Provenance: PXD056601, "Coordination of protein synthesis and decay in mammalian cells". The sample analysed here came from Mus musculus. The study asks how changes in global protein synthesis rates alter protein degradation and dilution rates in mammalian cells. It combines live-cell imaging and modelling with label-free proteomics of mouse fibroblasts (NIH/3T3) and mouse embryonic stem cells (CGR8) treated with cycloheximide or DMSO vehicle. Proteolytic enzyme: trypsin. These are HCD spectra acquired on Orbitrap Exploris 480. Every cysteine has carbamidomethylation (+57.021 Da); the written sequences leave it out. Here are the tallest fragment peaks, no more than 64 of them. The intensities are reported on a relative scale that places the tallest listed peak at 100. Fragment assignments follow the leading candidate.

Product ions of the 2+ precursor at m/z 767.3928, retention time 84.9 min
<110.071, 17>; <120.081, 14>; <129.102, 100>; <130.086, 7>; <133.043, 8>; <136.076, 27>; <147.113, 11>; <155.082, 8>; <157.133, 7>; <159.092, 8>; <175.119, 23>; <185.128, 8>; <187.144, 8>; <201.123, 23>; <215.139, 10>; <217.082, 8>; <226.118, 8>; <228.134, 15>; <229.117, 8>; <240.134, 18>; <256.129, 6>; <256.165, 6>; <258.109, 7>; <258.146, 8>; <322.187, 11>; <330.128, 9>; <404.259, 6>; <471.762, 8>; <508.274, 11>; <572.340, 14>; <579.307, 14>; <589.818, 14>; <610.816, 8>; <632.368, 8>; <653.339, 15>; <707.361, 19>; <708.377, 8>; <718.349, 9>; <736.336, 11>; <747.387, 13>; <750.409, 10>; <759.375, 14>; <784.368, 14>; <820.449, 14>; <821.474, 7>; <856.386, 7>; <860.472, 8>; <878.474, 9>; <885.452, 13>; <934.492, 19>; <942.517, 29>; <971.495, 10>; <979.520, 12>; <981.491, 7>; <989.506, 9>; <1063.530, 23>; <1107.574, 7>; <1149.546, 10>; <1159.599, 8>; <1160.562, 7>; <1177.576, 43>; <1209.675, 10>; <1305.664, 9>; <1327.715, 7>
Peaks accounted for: 1177.58 y9 | 1063.53 y8 | 175.12 y1 | 201.12 a2 | 707.36 y5 | 934.49 y7 | 653.34 y10^2 | 120.08 immonium F | 820.45 y6 | 579.31 y4 | 508.27 y3 | 322.19 y2 | 1305.66 y10 | 229.12 b2 | 159.09 immonium W | 1160.56 y9-NH3
Possible identities:
1. VEKNENLQAWFR: 0.99
PTMs: none; Elemental formula: C69H104N20O20; Calculated monoisotopic mass: 1532.7736 Da; Explained intensity: 31%; Bonds covered: 10 of 11; Protein match: WASH complex subunit 5 (Washc5, Q8C2E7); Organism: Mus musculus
Probably mixed in: FKDDVMPGTYCEIDLDKEK/3 at m/z 768.35, with 147.11 y1 | 736.34 b6 | 747.39 y6 | 860.47 y7 | 1149.55 y9